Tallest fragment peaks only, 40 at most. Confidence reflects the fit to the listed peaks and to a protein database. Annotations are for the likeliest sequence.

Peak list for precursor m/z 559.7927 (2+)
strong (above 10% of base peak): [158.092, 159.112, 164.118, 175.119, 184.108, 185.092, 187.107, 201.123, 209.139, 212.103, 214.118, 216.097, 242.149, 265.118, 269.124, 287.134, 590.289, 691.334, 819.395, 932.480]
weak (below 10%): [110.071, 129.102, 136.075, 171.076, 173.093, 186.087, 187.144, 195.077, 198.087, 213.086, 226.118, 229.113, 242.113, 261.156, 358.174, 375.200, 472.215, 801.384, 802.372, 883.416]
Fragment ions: a(2)+ at 159.112, y(1)+ at 175.119, y(6)+ at 691.334, b(2)+ at 187.107, y(7)+ at 819.395, y(1)-NH3+ at 158.092, internal TN at 216.097, y(2)-NH3+ at 287.134, y(8)+ at 932.480, y(5)+ at 590.289, internal IQ at 242.149, y(4)-NH3+ at 472.215, y(7)-NH3+ at 802.372, internal NA at 186.087, internal TN-H2O at 198.087, y(3)+ at 375.200, y(3)-NH3+ at 358.174, y(7)-H2O+ at 801.384
Rank 1: SVIQTTNAER
Confidence: near certain, 99%
Modifications: none
Elemental formula: C45H79N15O18
Bond coverage: 6 of 9
Protein: Phosphoacetylglucosamine mutase (MGAL_10B002635, A0A8B6DE11)
Taxon: Mytilus galloprovincialis

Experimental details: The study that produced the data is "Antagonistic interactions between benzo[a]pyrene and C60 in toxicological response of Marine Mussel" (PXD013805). organism=Mytilus galloprovincialis. Proteolysis: trypsin. MS used: LTQ Orbitrap Velos.